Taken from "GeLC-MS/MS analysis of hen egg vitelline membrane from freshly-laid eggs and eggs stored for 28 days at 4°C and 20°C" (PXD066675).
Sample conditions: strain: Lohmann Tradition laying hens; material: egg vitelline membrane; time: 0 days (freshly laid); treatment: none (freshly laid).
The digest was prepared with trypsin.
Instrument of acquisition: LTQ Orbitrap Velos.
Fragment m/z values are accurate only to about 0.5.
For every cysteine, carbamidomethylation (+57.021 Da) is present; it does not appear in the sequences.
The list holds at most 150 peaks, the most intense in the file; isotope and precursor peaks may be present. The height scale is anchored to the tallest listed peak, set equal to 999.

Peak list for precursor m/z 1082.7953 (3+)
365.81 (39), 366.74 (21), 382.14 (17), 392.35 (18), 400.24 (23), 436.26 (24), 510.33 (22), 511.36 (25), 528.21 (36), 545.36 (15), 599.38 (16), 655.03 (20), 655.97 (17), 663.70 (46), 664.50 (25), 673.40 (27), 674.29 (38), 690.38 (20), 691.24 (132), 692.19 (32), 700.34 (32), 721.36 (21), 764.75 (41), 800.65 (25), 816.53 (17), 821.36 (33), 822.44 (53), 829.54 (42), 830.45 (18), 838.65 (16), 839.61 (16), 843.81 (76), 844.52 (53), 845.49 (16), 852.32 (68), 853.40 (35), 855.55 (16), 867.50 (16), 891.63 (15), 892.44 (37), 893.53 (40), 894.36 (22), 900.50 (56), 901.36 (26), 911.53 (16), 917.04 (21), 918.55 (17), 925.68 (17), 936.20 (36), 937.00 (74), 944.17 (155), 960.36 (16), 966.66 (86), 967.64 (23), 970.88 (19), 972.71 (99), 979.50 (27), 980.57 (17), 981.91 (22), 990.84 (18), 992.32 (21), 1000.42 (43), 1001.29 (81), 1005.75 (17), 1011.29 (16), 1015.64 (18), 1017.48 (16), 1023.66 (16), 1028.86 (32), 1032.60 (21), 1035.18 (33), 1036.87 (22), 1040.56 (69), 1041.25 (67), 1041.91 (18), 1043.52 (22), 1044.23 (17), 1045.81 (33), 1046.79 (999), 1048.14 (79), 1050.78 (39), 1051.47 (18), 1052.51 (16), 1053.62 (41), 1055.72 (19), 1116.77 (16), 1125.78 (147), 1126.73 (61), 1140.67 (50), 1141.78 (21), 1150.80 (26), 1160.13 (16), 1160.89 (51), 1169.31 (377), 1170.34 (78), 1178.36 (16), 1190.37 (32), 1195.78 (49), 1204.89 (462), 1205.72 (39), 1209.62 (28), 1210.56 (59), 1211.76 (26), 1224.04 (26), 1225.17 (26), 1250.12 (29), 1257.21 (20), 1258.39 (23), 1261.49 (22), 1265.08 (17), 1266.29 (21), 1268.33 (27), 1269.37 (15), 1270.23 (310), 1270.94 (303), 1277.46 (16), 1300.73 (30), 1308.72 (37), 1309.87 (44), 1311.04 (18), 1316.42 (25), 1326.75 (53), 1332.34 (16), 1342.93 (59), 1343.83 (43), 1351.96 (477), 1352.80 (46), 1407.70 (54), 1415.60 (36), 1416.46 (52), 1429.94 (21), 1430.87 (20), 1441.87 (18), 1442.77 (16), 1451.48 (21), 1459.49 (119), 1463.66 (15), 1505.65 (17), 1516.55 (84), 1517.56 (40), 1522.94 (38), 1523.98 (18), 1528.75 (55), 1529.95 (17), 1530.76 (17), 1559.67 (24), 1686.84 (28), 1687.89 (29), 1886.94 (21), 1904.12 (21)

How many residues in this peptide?
Residue count: 28.

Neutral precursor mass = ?
It is 3245.364 Da, since (m/z − 1.00728) × 3 gives that value.

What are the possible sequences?
1. QSNSQYMASSYLSLSASDWSSHETYTCR (0.99)

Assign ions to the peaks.
y3 at 436.26; b5-NH3 at 528.21; b6-H2O at 690.38; b6-NH3 at 691.24; b6-NH3 13C at 692.19; y5 at 700.34; b7-H2O at 821.36; y14++ at 843.81; y15++ at 900.50; y16++ or y24+++ at 944.17; y7 at 966.66; y7 13C at 967.64; y17++ at 1000.42; y19++ at 1125.78; y20++ at 1169.31; y21++ at 1204.89; b22++ at 1209.62; y22++ at 1270.23; y23++ at 1351.96; y24++ at 1415.60; y25++ at 1459.49; y26++ at 1516.55; y12 at 1528.75; y12 13C at 1529.95; y27++ at 1559.67; y16 at 1886.94

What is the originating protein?
Ig lambda chain C region (P20763), residues 59 to 86; the same sequence is also encoded elsewhere (other genes: 1).

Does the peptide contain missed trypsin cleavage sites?
Missed cleavages: none.

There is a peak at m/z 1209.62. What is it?
You are looking at b22++ at m/z 1209.62, which corresponds to the first 22 residues (QSNSQYMASSYLSLSASDWSSH), charge 2+.

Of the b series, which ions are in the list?
b22.